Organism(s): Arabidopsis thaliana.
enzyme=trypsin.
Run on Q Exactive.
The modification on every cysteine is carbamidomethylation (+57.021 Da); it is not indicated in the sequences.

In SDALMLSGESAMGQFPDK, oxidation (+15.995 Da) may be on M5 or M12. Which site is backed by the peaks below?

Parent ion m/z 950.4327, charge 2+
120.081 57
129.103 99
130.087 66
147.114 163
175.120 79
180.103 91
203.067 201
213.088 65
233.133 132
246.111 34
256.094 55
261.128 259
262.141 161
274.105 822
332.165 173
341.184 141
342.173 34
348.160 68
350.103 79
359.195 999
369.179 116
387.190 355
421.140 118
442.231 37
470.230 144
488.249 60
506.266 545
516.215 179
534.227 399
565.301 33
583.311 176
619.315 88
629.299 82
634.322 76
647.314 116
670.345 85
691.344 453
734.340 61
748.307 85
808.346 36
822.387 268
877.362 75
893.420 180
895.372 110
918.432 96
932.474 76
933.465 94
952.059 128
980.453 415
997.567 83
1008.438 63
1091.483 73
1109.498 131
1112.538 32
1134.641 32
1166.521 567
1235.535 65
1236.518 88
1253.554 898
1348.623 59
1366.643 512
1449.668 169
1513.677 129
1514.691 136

Site assignment: M5 (SDALM(ox)LSGESAMGQFPDK). Supporting ion data: y11 at 1166.521, y12 at 1253.554 and y13 at 1366.643. Fit: M5, not M12.

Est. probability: 99%
Peak labels:
120.081 Imm-F
129.103 y1-H2O
130.087 y1-NH3
147.114 y1
203.067 b2
213.088 int. PD
233.133 int. LM(ox)-CO
246.111 a3
256.094 b3-H2O
261.128 int. LM(ox)
262.141 y2
274.105 b3
332.165 int. ALM(ox)
341.184 y3-H2O
348.160 int. M(ox)LS
359.195 y3
369.179 b4-H2O
387.190 b4
470.230 b5-CH4SO
488.249 y4-H2O
506.266 y4
516.215 b5-H2O
534.227 b5
583.311 b6-CH4SO
619.315 a6
629.299 b6-H2O
634.322 y5
647.314 b6
670.345 b7-CH4SO
691.344 y6
734.340 b7
822.387 y7
893.420 y8
918.432 precursor-CH4SO++
980.453 y9
1091.483 y10-H2O
1109.498 y10
1166.521 y11
1235.535 y12-H2O
1236.518 y12-NH3
1253.554 y12
1348.623 y13-H2O
1366.643 y13
1449.668 y14-CH4SO
1513.677 y14
1514.691 y14 13C